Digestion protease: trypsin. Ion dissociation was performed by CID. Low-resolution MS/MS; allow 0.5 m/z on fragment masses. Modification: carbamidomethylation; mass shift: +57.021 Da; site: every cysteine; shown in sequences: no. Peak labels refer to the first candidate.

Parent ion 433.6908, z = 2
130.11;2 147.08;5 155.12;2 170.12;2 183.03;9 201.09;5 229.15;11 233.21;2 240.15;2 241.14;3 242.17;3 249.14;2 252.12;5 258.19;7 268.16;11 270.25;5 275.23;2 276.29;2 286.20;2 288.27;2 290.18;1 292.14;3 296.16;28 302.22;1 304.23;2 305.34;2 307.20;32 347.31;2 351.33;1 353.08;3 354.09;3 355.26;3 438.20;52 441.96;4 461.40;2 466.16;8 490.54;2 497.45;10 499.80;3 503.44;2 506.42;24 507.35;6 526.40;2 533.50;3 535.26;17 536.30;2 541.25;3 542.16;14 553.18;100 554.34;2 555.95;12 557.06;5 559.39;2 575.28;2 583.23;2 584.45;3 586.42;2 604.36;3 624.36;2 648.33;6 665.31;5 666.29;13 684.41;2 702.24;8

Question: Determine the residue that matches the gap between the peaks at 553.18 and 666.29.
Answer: Measured gap 113.11 versus residue mass 113.08: a match to leucine or isoleucine (L/I).

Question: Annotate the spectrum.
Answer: 147.08 y1+; 307.20 y2+; 438.20 y3+; 553.18 y4+; 666.29 y5+; 201.09 b2+; 535.26 y4-H2O+; 268.16 y4-H2O++; 648.33 y5-H2O+; 183.03 b2-H2O+; 296.16 b3-H2O+; 542.16 b5-H2O+; 702.24 b6-H2O+; 286.20 a3+; 536.30 y4-H2O+ isotope; 554.34 y4+ isotope

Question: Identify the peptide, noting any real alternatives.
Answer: EALDMCK, almost certain